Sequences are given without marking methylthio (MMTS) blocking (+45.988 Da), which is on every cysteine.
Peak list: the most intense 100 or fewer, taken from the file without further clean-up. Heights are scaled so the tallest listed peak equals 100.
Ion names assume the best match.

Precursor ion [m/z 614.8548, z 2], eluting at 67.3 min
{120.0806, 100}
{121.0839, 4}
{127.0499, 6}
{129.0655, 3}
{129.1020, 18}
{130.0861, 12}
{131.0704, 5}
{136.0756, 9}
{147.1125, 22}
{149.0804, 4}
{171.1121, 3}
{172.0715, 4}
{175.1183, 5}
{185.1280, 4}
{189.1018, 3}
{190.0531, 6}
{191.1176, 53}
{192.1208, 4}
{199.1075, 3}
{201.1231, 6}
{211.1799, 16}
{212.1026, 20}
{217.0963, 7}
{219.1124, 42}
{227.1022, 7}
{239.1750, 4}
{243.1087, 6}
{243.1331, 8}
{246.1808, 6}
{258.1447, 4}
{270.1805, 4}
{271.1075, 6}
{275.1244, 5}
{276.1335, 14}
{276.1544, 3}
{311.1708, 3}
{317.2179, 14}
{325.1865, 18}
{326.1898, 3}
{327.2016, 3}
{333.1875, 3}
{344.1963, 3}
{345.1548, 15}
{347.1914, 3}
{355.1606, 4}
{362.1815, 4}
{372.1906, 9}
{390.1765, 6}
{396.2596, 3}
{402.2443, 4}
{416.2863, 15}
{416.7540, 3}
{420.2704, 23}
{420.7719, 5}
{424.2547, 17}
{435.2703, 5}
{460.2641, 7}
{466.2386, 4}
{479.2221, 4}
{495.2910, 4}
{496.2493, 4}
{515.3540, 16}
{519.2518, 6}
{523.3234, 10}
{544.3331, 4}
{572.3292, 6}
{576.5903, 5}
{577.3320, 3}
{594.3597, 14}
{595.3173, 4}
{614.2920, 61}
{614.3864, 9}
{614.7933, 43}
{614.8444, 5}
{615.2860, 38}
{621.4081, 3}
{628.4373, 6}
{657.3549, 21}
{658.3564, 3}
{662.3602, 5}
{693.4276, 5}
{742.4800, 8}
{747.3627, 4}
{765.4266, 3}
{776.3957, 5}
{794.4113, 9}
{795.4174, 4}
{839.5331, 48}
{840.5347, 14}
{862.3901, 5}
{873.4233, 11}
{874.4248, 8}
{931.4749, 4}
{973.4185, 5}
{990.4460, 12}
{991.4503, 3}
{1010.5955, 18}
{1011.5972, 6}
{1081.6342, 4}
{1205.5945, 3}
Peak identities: 120.0806 is Imm-F, 191.1176 is a2+, 839.5331 is y8+, 219.1124 is b2+, 420.2704 is y8++, 147.1125 is y1+, 212.1026 is int(NP), 129.1020 is y1-H2O+, 325.1865 is int(PNI), 1010.5955 is y10+, 424.2547 is int(PNIV), 515.3540 is y5+, 416.2863 is y4+, 840.5347 is y8+ isotope, 594.3597 is int(PNIVVA), 276.1335 is b3+, 317.2179 is y3+, 130.0861 is y1-NH3+, 523.3234 is int(PNIVV), 742.4800 is y7+, 628.4373 is y6+, 243.1087 is int(AGN), 1011.5972 is y10+ isotope, 390.1765 is b4+, 246.1808 is y2+, 420.7719 is y8++ isotope, 270.1805 is int(VVA), 1081.6342 is y11+, 192.1208 is a2+ isotope, 172.0715 is int(GN), 121.0839 is Imm-F isotope, 362.1815 is a4+, 327.2016 is int(NIV), 129.0655 is int(AG), 171.1121 is int(VA), 326.1898 is int(PNI) isotope
Peptide call: FAGNPNIVVAVK
Probability: 99%
Molecular formula: C57H93N15O15; Calculated mass: 1227.6976 Da; Precursor mass error: -2.0 ppm; Share of listed intensity explained: 54%; Bonds covered: 11 of 11; Order taken from the database: none

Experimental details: Organism: Marchantia polymorpha. Digest: trypsin. Recorded with HCD fragmentation (instrument: Orbitrap Exploris 480).